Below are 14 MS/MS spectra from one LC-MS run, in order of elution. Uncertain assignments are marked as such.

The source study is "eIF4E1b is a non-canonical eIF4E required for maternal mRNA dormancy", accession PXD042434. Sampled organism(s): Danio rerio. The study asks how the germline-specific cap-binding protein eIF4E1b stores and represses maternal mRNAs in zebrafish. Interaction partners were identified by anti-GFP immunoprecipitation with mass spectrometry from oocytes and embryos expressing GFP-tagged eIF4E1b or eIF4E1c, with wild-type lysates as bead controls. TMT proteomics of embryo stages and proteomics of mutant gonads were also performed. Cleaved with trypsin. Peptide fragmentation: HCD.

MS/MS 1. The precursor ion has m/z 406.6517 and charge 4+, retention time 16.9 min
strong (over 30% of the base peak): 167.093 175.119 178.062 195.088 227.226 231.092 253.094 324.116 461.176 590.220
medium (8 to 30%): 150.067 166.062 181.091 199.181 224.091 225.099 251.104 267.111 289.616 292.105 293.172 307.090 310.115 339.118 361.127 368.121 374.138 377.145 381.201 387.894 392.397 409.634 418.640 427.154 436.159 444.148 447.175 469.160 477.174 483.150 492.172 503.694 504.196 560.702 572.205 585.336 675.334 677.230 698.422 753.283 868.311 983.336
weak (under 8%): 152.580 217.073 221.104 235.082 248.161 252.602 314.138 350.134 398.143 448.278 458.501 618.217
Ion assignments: 167.093 a2, 175.119 y1, 195.088 b2, 225.099 int HD-CO, 231.092 y3++, 252.602 b5++, 253.094 int HD, 267.111 int EH, 307.090 y2-NH3, 310.115 int GHD, 324.116 y2, 368.121 int DHD, 374.138 y8+++, 377.145 y5++, 392.397 y12++++, 427.154 b8-H2O++, 436.159 b8++, 444.148 y3-NH3, 447.175 int HGHD, 461.176 y3, 477.174 y11+++, 483.150 int DHDD, 492.172 y7++, 504.196 b5, 560.702 y8++, 572.205 y4-H2O, 590.220 y4, 618.217 y9++, 753.283 y5, 868.311 y6, 983.336 y7
Proposed peptide: GHGHDHDDYEHC[+45.9877]R
Certainty: very likely, 90%

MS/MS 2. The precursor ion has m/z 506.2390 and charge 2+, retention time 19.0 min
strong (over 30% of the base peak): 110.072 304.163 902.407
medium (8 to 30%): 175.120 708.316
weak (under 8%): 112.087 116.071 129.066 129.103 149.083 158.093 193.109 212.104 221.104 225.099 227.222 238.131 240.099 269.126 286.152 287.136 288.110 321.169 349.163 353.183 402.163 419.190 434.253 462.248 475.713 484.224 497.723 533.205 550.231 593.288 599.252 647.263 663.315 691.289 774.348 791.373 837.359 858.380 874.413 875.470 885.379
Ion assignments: 110.072 Imm-H, 112.087 Imm-R-NH3, 158.093 y1-NH3, 175.120 y1, 193.109 a2, 212.104 int T(-18.01)Q, 221.104 b2, 286.152 y2-H2O, 287.136 y2-NH3, 304.163 y2, 321.169 a3, 349.163 b3, 402.163 y3-NH3, 419.190 y3, 434.253 a4, 462.248 b4, 497.723 parent-NH3++, 533.205 y4-NH3, 550.231 y4, 593.288 b5, 663.315 y5, 691.289 b6-NH3, 708.316 b6, 774.348 y6-NH3, 791.373 y6, 837.359 b7, 874.413 y7
Proposed peptide: HT(-18.01)QLMDER
Certainty: very likely, 90%
Protein's organism: Danio rerio

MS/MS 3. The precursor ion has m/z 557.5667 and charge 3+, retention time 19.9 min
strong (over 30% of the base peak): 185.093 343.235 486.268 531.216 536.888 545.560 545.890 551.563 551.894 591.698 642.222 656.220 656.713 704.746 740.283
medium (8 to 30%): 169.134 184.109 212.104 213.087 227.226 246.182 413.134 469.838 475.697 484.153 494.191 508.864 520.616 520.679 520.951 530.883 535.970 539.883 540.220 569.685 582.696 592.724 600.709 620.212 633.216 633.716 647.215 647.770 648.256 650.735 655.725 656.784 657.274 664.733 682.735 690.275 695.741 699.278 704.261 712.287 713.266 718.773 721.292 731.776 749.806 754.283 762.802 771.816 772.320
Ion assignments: 212.104 b2-H2O, 213.087 b2-NH3, 246.182 y2, 343.235 y3, 475.697 y8-H2O++, 540.220 y9-H2O++, 551.563 parent-H2O+++, 551.894 parent-NH3+++, 647.770 y11-H2O++, 648.256 y11-NH3++, 712.287 y12-H2O++, 721.292 y12++, 762.802 y13-H2O++, 771.816 y13++, 772.320 y13++ isotope
Proposed peptide: QTETNEENTNEPVK and a calcium ion in place of two protons (+37.947 Da), position not fixed by the fragments
Certainty: long shot, 30%

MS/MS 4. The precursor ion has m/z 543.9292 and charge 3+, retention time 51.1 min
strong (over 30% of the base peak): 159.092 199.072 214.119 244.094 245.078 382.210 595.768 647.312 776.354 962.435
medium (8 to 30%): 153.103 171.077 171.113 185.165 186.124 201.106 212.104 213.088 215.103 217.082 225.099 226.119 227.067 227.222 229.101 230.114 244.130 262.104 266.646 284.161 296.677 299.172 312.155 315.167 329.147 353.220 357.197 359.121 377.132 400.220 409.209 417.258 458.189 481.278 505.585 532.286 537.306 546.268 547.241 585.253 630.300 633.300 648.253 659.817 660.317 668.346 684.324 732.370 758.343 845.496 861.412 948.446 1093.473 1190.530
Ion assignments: 159.092 Imm-W, 171.077 a2, 171.113 int GI, 199.072 b2, 201.106 int PM-CO, 217.082 int ED-CO, 227.067 int ED-H2O, 229.101 int PM, 244.130 y2-NH3, 245.078 int ED, 266.646 y4++, 284.161 a3, 312.155 b3, 357.197 int KPM, 417.258 y3, 532.286 y4, 537.306 b5, 547.241 y8++, 595.768 y9++, 647.312 y5, 659.817 y10++, 660.317 y10++ isotope, 668.346 b6, 758.343 y6-H2O, 776.354 y6, 962.435 y7, 1093.473 y8, 1190.530 y9
Proposed peptide: (+26.02)-DGIKPMWEDDRNK
Certainty: very likely, 90%
Protein's organism: Danio rerio

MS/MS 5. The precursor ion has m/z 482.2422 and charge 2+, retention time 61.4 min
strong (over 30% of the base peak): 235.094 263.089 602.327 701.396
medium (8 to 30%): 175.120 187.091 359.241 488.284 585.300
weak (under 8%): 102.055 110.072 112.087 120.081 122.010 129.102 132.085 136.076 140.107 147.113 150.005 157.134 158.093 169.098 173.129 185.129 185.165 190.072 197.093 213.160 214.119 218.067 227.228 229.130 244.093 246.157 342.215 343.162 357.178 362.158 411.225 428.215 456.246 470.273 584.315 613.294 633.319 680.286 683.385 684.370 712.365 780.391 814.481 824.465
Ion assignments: 102.055 Imm-E, 112.087 Imm-R-NH3, 122.010 a1, 157.134 int LA-CO, 158.093 y1-NH3, 175.120 y1, 185.129 int LA, 185.165 int LV-CO, 213.160 int LV, 214.119 int VN, 229.130 y2-NH3, 235.094 a2, 244.093 int NE, 246.157 y2, 263.089 b2, 342.215 y3-NH3, 343.162 int VNE, 357.178 int NEL, 359.241 y3, 362.158 b3, 428.215 int NELA, 456.246 int LVNE, 470.273 y4-H2O, 488.284 y4, 584.315 y5-H2O, 585.300 y5-NH3, 602.327 y5, 683.385 y6-H2O, 684.370 y6-NH3, 701.396 y6, 814.481 y7
Proposed peptide: C[+45.9877]LVNELAR
Certainty: very likely, 90%

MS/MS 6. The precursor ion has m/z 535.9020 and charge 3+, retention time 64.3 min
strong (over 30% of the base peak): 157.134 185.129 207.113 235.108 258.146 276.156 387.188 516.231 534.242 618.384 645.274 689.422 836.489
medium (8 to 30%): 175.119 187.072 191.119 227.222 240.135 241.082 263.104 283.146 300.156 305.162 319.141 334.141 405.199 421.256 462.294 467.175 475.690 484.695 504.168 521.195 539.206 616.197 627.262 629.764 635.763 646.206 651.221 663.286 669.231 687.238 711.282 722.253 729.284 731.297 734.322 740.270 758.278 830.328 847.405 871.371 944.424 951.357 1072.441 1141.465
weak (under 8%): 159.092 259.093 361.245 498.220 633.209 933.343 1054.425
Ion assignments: 157.134 a2, 185.129 b2, 187.072 int AD, 207.113 int FS-CO, 235.108 int FS, 241.082 int EE-H2O, 258.146 y2-H2O, 259.093 int EE, 263.104 int DF, 276.156 y2, 300.156 b3, 334.141 int ADF, 387.188 y3-H2O, 405.199 y3, 467.175 int LAE(+23.96)E, 484.695 y8-NH3++, 516.231 y4-H2O, 534.242 y4, 669.231 y5-H2O, 687.238 y5, 711.282 y12++, 740.270 y6-H2O, 758.278 y6, 871.371 y7, 1141.465 y10-H2O
Proposed peptide: LADFSSNLAEEEEK plus an aluminium ion in place of three protons (+23.958 Da), site not determined
Certainty: toss-up, 45%
Lower-ranked matches: IADFSSNLAEEEEK with an aluminium ion in place of three protons (+23.958 Da); the site is not settled (toss-up, 45%)
Leucine and isoleucine cannot be told apart here.

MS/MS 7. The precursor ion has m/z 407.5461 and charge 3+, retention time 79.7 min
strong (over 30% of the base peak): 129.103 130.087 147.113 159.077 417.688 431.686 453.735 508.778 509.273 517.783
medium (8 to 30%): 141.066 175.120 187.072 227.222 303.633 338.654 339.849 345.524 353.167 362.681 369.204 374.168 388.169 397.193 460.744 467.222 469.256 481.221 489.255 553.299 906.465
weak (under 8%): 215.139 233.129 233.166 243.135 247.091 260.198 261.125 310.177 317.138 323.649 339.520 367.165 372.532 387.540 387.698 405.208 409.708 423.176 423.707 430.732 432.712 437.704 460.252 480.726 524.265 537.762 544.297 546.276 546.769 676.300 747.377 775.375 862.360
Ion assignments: 129.103 y1-H2O, 130.087 y1-NH3, 147.113 y1, 159.077 a2, 187.072 b2, 260.198 y2, 345.524 y9+++, 369.204 y10+++, 460.252 y8-H2O++, 460.744 y8-NH3++, 469.256 y8++, 508.778 y9-H2O++, 509.273 y9-NH3++, 517.783 y9++, 544.297 y10-H2O++, 553.299 y10++, 676.300 int PAQIVE(+37.95), 862.360 b8
Proposed peptide: DAPAQIVEVLK with a calcium ion in place of two protons (+37.947 Da) (unlocalised)
Certainty: very likely, 90%

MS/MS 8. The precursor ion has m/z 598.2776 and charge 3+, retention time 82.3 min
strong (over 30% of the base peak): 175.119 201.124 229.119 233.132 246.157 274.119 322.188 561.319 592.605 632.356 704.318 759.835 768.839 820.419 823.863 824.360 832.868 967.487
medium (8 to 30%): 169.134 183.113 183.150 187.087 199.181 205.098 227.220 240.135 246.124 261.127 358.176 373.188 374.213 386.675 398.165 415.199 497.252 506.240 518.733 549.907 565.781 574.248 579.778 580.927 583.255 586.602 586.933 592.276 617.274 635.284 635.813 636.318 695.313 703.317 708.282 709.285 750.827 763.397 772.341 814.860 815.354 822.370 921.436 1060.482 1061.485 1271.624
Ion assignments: 175.119 y1, 240.135 b2-NH3, 246.157 y2, 358.176 y3-NH3, 386.675 y6++, 398.165 b6++, 506.240 y4, 574.248 y9-H2O++, 579.778 b9++, 583.255 y9++, 592.276 parent-H2O+++, 592.605 parent-NH3+++, 617.274 y5-H2O, 635.284 y5, 695.313 y11-H2O++, 704.318 y11++, 759.835 y12-H2O++, 768.839 y12++, 772.341 y6, 823.863 y13-H2O++, 824.360 y13-NH3++, 832.868 y13++
Proposed peptide: KQELEEILHEMEAR, carrying a calcium ion in place of two protons (+37.947 Da) at an undetermined site
Certainty: very likely, 90%
Protein's organism: Danio rerio

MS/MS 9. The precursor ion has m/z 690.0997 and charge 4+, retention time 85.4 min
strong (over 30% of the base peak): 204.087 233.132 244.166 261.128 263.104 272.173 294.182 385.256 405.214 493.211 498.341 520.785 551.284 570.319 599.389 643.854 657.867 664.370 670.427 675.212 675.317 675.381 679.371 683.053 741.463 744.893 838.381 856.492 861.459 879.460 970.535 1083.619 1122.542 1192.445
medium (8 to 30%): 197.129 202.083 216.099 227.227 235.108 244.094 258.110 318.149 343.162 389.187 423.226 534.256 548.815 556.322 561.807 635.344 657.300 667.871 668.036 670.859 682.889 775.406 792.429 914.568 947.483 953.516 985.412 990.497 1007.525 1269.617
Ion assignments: 294.182 y2, 405.214 y3-H2O, 423.226 y3, 520.785 b9++, 534.256 y4-NH3, 551.284 y4, 561.807 b10-NH3++, 570.319 b10++, 635.344 b11-NH3++, 643.854 b11++, 664.370 y5, 670.859 b12-NH3++, 679.371 b12++, 744.893 b13++, 775.406 y6-NH3, 792.429 y6, 879.460 y7, 990.497 y8-NH3, 1007.525 y8, 1122.542 y9, 1269.617 y10
Proposed peptide: KRPQRATSN(+0.98)VFAMFDQSQIQEFK
Certainty: likely, 65%
Lower-ranked matches: KRPQ(+0.98)RATSNVFAMFDQSQIQEFK (long shot, 30%)
The fragments leave the site open.

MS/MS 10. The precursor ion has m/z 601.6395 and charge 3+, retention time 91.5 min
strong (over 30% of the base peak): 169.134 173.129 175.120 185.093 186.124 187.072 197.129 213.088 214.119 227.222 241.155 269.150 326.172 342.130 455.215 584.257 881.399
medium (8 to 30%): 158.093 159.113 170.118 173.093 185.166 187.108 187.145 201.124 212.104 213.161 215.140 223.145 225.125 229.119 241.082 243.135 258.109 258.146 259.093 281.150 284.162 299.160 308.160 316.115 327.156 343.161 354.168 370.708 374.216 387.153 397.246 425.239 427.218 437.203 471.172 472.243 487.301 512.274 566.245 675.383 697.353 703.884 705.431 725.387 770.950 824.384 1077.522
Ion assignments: 158.093 y1-NH3, 175.120 y1, 186.124 a2, 214.119 b2, 374.216 y3, 487.301 y4, 675.383 y6, 725.387 b7, 824.384 y7, 881.399 y8, 1077.522 y10
Proposed peptide: NVSPVLDPVGC[+45.9877]STLAQR selected as M+1
Certainty: very likely, 90%
Protein's organism: Danio rerio

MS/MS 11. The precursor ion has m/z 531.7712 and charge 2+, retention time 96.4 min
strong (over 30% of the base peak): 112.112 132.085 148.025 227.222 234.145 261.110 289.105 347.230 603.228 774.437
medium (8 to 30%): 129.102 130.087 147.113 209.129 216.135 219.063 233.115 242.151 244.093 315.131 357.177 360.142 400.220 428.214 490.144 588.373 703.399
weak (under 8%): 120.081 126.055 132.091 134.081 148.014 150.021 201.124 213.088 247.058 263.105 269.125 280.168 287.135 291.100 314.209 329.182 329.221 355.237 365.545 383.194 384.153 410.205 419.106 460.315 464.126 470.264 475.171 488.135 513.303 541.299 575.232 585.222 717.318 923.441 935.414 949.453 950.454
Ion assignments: 112.112 a1, 129.102 y1-H2O, 130.087 y1-NH3, 147.113 y1, 201.124 int LS, 216.135 y2-H2O, 234.145 y2, 242.151 int GAL, 244.093 int ADG, 261.110 a2, 289.105 b2, 314.209 int LLS, 315.131 int ADGA, 329.221 y3-H2O, 347.230 y3, 355.237 int GALL, 357.177 int DGAL, 360.142 b3, 460.315 y4, 475.171 b4, 575.232 a6, 585.222 b6-H2O, 588.373 y6, 603.228 b6, 703.399 y7, 774.437 y8, 923.441 y9
Proposed peptide: [+26.0157]-IC[+45.9877]ADGALLSK
Certainty: toss-up, 40%

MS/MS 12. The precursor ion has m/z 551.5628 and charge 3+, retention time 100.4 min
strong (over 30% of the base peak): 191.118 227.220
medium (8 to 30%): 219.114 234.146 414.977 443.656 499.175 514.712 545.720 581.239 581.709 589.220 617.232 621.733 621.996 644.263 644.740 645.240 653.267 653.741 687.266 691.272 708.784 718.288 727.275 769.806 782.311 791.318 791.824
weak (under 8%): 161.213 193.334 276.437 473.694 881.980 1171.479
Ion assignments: 191.118 a2, 219.114 b2, 234.146 y2, 514.712 y8++, 644.263 y10-H2O++, 653.267 y10++, 708.784 y11-H2O++, 727.275 y6-H2O, 782.311 y12-H2O++, 791.318 y12++
Proposed peptide: AFEYNPWTADWSK with a calcium ion in place of two protons (+37.947 Da); the site is not settled
Certainty: toss-up, 40%

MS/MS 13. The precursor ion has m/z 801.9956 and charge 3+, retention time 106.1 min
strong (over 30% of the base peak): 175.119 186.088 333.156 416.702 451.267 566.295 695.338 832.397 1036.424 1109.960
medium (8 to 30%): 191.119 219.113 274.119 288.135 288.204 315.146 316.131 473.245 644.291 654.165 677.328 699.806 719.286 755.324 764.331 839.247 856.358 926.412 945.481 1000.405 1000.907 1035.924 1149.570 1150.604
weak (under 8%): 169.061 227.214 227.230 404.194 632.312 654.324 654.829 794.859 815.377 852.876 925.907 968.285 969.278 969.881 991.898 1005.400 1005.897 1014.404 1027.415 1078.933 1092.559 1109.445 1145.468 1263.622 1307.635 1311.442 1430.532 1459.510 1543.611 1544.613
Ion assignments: 169.061 b2-NH3, 175.119 y1, 186.088 b2, 191.119 int AF-CO, 219.113 int AF, 288.204 y2, 315.146 b3-H2O, 316.131 b3-NH3, 333.156 b3, 404.194 b4, 416.702 y6++, 451.267 y3, 473.245 y7++, 566.295 y4, 654.324 y11++, 654.829 y11++ isotope, 677.328 y5-H2O, 695.338 y5, 815.377 y6-NH3, 832.397 y6, 839.247 b7, 945.481 y7, 968.285 b8, 1027.415 y17-H2O++, 1092.559 y8, 1145.468 y19++, 1149.570 y9, 1307.635 y11
Proposed peptide: NAFAC(+45.99)FDEEGTGFIHEDYLR + an aluminium ion in place of three protons (+23.958 Da) (site open)
Certainty: toss-up, 40%

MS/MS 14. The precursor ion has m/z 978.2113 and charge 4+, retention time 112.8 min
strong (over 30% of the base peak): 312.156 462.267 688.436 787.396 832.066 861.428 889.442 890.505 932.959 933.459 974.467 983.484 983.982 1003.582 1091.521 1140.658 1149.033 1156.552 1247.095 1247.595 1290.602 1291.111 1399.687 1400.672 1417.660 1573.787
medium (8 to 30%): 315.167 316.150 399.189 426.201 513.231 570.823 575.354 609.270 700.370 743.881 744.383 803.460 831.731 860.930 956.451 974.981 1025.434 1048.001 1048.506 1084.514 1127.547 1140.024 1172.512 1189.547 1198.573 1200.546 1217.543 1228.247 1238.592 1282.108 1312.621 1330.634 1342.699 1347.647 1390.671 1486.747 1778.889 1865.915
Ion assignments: 312.156 int PVD, 316.150 b3, 399.189 int SPVD, 426.201 b4-H2O, 462.267 y4, 513.231 b5-H2O, 570.823 y10++, 575.354 y5, 609.270 b11++, 688.436 y6, 700.370 y13++, 743.881 y14++, 744.383 y14++ isotope, 787.396 y15++, 803.460 y7, 831.731 y24+++, 832.066 y24+++ isotope, 860.930 y16++, 861.428 y16++ isotope, 889.442 y17++, 890.505 y8, 932.959 y18++, 933.459 y18++ isotope, 974.467 y19-H2O++, 974.981 y19-NH3++, 983.484 y19++, 983.982 y19++ isotope, 1003.582 y9, 1048.001 y20++, 1048.506 y20++ isotope, 1091.521 y21++, 1140.024 y22-H2O++, 1149.033 y22++, 1189.547 y23-H2O++, 1198.573 y23++, 1217.543 b11, 1238.592 y24-NH3++, 1247.095 y24++, 1247.595 y24++ isotope, 1282.108 y25-NH3++, 1290.602 y25++, 1291.111 y25++ isotope, 1312.621 b12-H2O, 1330.634 b12, 1342.699 y12, 1390.671 y27++, 1417.660 b13, 1486.747 y14, 1573.787 y15
Proposed peptide: LN(+0.98)SQSFLDSHSISPVDSETSGFSSGSDHLSDLLSSLR
Certainty: toss-up, 60%
Lower-ranked matches: LNSQ(+0.98)SFLDSHSISPVDSETSGFSSGSDHLSDLLSSLR (long shot, 35%)
The fragments leave the site open.